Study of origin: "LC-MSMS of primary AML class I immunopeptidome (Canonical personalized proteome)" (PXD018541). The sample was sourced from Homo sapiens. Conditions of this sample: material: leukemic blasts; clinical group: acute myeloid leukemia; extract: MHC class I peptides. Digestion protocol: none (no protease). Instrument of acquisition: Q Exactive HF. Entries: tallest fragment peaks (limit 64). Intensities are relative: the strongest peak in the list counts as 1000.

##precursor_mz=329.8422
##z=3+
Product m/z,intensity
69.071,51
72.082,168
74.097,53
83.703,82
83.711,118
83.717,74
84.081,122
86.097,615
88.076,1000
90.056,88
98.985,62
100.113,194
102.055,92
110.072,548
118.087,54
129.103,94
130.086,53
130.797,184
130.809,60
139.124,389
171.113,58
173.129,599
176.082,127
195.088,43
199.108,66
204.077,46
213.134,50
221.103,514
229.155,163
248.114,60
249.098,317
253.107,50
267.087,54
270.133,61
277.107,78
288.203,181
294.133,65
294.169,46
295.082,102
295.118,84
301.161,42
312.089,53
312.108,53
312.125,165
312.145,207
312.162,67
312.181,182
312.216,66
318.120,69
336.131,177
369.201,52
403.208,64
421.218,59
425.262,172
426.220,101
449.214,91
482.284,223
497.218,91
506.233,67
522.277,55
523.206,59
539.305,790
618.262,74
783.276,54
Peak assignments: 86.10 is L/I immonium, 110.07 is H immonium, 213.13 is y3^2, 221.10 is a2, 249.10 is b2, 288.20 is y2, 318.12 is b3-18, 336.13 is b3, 421.22 is a4, 425.26 is y3, 449.21 is b4, 482.28 is y4, 506.23 is b5, 522.28 is y5-17, 539.31 is y5
Candidates, best first:
1. [-17.0265]-QHSLGGHRL (0.99)
Mods: cyclisation to pyroglutamate on the N-terminus; Chemical formula: C42H66N16O12; Mass error: +0.2 ppm; Bond coverage: 6 of 8; Species: Homo sapiens; Measured neutral mass: 986.505 Da